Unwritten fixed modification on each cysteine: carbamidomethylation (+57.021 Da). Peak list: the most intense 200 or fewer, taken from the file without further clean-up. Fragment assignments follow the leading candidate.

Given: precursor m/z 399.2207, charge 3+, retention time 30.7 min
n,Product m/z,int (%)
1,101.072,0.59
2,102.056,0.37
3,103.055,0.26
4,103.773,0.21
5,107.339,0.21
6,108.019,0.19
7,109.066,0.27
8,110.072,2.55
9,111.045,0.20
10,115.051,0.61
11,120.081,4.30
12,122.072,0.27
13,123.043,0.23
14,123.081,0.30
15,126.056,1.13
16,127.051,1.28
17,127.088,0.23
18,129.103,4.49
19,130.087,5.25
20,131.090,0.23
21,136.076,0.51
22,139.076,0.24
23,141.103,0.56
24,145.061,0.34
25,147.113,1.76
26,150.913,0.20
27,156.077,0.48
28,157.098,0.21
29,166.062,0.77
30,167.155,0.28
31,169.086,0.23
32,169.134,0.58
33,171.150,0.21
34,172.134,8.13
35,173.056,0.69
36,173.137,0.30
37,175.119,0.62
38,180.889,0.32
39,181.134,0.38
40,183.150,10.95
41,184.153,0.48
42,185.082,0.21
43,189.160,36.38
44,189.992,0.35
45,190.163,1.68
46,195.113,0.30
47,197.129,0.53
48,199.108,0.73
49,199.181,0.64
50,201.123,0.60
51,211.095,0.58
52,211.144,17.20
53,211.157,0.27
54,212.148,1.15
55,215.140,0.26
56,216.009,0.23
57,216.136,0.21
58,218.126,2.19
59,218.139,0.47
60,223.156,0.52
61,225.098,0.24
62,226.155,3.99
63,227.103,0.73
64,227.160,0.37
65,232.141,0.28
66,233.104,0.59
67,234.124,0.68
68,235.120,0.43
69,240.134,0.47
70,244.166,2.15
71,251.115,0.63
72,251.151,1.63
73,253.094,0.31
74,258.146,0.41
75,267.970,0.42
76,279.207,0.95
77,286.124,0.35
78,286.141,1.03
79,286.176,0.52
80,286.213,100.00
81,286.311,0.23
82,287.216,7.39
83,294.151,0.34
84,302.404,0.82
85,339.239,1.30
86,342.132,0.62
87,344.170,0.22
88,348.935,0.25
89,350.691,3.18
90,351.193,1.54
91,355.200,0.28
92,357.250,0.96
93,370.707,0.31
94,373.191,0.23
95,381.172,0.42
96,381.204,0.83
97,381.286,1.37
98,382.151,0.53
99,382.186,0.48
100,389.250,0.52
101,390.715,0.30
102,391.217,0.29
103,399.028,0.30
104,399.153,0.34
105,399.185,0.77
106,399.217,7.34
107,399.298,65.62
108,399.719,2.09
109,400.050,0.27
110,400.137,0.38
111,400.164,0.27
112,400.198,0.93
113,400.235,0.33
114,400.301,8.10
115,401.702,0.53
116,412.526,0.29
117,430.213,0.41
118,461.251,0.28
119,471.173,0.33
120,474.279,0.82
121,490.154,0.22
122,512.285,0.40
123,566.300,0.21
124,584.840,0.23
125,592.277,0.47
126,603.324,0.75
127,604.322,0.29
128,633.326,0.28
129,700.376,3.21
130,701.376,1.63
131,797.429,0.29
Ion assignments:
175.119 → y1 +R
232.141 → y2 +G
474.279 → y3 +K(gg)
603.324 → y4 +E
700.376 → y5 +P
350.691 → y5++
797.429 → y6 +P
173.056 → b2 +GD
286.141 → b3 +I
145.061 → a2
258.146 → a3
399.217 → prec+++
102.056 → imm E
351.193 → y5++ isotope
604.322 → y4 isotope
701.376 → y5 isotope
Candidate: GDILPPEK(gg)GR (tentative, 60%)
Measured neutral mass: 1194.640 Da

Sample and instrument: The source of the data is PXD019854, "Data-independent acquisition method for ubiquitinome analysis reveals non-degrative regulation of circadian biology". The origin of the sample is Homo sapiens. The study develops a data-independent acquisition workflow for antibody-enriched diGly (ubiquitin remnant) peptides and applies it to TNF signaling and the circadian ubiquitinome in human cell lines. Cleaved with trypsin. Measured on Q Exactive (HCD).